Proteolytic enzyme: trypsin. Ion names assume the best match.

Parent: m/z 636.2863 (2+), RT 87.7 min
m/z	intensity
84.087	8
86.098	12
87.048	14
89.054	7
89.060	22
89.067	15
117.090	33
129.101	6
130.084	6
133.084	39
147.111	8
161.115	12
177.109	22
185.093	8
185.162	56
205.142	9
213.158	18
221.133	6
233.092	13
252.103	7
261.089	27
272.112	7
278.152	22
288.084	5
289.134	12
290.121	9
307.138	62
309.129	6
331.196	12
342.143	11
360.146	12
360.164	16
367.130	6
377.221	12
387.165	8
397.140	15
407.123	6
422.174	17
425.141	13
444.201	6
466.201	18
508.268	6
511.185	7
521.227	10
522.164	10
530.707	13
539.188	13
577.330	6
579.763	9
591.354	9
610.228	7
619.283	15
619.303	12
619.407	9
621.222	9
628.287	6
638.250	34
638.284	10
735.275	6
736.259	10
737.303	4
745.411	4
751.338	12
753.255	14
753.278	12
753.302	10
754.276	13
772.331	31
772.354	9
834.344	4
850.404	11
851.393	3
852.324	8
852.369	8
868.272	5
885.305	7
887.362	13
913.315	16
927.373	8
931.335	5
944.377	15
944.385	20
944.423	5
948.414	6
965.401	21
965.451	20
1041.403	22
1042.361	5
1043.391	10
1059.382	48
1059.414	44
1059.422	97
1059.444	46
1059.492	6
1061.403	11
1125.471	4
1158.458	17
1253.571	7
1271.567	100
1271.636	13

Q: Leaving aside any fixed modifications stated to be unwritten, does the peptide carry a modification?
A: Yes: deamidation on N3 and carbamidomethylation on C10.

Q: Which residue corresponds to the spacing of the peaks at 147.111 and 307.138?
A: Here the gap is 160.027, a match for cysteine (C) with carbamidomethylation with its residue mass of 160.031.

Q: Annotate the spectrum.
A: [(147.11, "y1 +K"), (307.14, "y2 +C[Carbamidomethyl]"), (422.17, "y3 +D"), (772.33, "y6 +HNV"), (887.36, "y7 +D"), (944.39, "y8 +G"), (1059.41, "y9 +N[Deamidated]"), (213.16, "b2 +LV"), (751.34, "b7"), (850.40, "b8 +V"), (965.45, "b9 +D"), (1125.47, "b10 +C[Carbamidomethyl]"), (129.10, "y1-H2O"), (130.08, "y1-NH3"), (289.13, "y2-H2O"), (290.12, "y2-NH3"), (927.37, "y8-NH3"), (1041.40, "y9-H2O"), (619.28, "b6-H2O"), (948.41, "b9-NH3"), (185.16, "a2"), (1271.57, "precursor"), (288.08, "internal-N[Deamidated]GD"), (425.14, "internal-N[Deamidated]GDH"), (466.20, "internal-DHNV"), (86.10, "imm(L/I)")]

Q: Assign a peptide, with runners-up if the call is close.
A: LVN[Deamidated]GDHNVDC[Carbamidomethyl]K [confident]

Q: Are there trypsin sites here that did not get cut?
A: No missed cleavages.

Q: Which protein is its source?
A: Alkylphosphonate utilization protein (HGK51_04255, A0ABD7CCA4, Helicobacter pylori), residues 83 to 93; it is shared, with other genes numbering 2.

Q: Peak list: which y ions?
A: y1, y2, y3, y6, y7, y8 and y9.